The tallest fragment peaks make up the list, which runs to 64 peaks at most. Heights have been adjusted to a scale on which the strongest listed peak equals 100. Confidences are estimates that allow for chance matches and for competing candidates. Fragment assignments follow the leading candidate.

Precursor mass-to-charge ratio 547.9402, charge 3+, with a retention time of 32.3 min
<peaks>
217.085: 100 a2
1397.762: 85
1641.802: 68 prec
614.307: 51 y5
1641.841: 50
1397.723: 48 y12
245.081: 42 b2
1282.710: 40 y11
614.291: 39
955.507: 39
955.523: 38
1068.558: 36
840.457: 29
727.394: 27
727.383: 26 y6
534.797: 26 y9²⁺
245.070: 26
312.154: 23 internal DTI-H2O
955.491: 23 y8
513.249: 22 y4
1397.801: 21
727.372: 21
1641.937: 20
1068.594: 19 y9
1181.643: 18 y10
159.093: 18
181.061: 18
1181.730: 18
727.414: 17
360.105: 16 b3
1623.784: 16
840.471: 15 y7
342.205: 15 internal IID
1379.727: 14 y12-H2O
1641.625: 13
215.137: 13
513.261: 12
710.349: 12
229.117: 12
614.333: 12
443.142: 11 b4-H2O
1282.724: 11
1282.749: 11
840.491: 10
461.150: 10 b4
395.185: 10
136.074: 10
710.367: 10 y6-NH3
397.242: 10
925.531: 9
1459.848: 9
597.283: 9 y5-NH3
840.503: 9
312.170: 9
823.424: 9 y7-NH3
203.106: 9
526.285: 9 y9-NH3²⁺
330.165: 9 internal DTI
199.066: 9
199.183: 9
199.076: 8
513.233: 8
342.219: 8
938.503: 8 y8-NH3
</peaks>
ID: DEDTIIDIITHRSN (very high, 99%)
Calculated monoisotopic mass: 1640.8006 Da; Matched intensity: 46%; Bonds covered: 9 of 13; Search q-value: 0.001; Source protein: Annexin A6 (ANXA6, P08133); Residues: 382-395; Organism: Homo sapiens; Measured neutral mass: 1640.799 Da; Residues whose order the peaks leave open: D1-E2, H11-N14

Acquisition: Organism of origin: Homo sapiens. Recorded for this sample: run type: fraction series; strain: IHW09072; material: HLA-homozygous B lymphoblastoid cells; medium: RPMI with 15% fetal bovine serum and sodium pyruvate; extract: HLA-DQ-bound peptides (SPVL3 antibody affinity eluate); fraction: RP-HPLC fraction 24. No protease was added before measurement. Which instrument? TripleTOF 5600.